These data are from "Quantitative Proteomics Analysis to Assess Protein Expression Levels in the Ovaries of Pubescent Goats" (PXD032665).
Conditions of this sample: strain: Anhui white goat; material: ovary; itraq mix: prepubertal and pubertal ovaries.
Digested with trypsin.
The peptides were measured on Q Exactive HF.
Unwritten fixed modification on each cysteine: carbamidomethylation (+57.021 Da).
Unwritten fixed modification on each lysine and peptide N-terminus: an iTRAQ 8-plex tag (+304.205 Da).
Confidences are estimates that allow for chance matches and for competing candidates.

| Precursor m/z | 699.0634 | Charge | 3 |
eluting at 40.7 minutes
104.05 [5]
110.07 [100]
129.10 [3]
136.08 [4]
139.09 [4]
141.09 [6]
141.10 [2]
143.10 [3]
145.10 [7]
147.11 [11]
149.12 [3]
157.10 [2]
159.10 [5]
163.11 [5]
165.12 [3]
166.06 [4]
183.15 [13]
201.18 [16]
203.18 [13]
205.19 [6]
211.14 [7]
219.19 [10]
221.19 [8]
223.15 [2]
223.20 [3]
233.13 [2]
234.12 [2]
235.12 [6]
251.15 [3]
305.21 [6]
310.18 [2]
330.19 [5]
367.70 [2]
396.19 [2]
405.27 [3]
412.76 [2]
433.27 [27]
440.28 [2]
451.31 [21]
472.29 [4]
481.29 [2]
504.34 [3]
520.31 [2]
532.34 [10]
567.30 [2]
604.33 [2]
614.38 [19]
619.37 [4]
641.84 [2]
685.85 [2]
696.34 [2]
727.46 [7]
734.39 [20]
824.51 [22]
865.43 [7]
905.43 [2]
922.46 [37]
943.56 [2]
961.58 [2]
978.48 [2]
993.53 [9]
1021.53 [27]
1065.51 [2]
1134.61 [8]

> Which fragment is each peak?
104.05 is immonium M, 110.07 is immonium H, 129.10 is internal-GV-CO, 136.08 is immonium Y, 157.10 is internal-GV, 183.15 is internal-PL-CO, 211.14 is internal-PL, 223.15 is internal-IH-CO, 235.12 is internal-HP, 251.15 is internal-IH, 305.21 is tag ion, 405.27 is a_1, 412.76 is y_4++, 433.27 is b_1, 451.31 is y_1, 481.29 is y_5++, 504.34 is a_2, 532.34 is b_2, 614.38 is y_2, 619.37 is b_3, 727.46 is y_3, 734.39 is b_4, 824.51 is y_4, 865.43 is b_5, 905.43 is b_6-NH3, 922.46 is b_6, 961.58 is y_5, 993.53 is a_7, 1021.53 is b_7, 1134.61 is b_8

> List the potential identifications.
QVSDMGVIHPLYK (high)

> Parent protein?
Beta-sarcoglycan (SGCB, A0A452G4T8), residues 114 to 126 (not unique: other genes encoding it, 1).